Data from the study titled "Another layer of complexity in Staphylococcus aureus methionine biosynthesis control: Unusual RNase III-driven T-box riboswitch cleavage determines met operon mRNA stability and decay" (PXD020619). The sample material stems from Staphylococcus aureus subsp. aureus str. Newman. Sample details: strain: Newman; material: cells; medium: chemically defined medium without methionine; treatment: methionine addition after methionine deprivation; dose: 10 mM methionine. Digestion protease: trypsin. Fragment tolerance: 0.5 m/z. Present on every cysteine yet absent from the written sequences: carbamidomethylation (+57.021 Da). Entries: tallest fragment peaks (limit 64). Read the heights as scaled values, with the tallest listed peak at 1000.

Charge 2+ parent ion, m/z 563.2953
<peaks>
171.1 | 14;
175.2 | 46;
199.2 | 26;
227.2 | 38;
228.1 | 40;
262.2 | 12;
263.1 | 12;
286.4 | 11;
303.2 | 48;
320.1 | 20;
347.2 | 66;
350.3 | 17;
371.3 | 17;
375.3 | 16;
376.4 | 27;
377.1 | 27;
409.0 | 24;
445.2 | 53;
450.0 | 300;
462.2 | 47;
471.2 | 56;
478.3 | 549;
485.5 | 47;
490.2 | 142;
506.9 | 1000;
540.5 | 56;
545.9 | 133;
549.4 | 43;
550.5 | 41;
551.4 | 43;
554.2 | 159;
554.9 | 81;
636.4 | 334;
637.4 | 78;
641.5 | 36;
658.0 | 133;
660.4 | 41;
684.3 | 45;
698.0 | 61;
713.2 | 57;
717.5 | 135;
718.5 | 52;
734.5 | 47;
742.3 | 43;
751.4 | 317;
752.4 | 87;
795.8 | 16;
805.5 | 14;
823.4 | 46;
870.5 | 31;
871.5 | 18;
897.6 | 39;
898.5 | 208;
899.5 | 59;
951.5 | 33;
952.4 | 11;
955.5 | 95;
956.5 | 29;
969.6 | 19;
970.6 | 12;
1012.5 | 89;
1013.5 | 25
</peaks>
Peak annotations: y1+ +R (175.2) | y2+ +K (303.2) | y4+ +WF (636.4) | y5+ +D (751.4) | y5++ (376.4) | y6+ +F (898.5) | y6++ (450.0) | y7+ +G (955.5) | y7++ (478.3) | y8+ +G (1012.5) | y8++ (506.9) | b3+ +LGG (228.1) | b4+ +F (375.3) | b5+ +D (490.2) | b7+ +WF (823.4) | b8+ +K (951.5) | a4+ (347.2) | a5+ (462.2) | p-H2O++ (554.2) | y4+ M+1 (637.4) | y5+ M+1 (752.4) | y6+ M+1 (899.5) | b8+ M+1 (952.4) | y7+ M+1 (956.5) | y8+ M+1 (1013.5)
Candidate: LGGFDWFKR
ID confidence: firm
Calculated monoisotopic mass: 1124.5767 Da
Precursor error: -0.6 ppm
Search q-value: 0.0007
Source protein: Cell division protein FtsA (ftsA, P63764)
Organism: Staphylococcus aureus
Residues the ladder does not order: W6-F7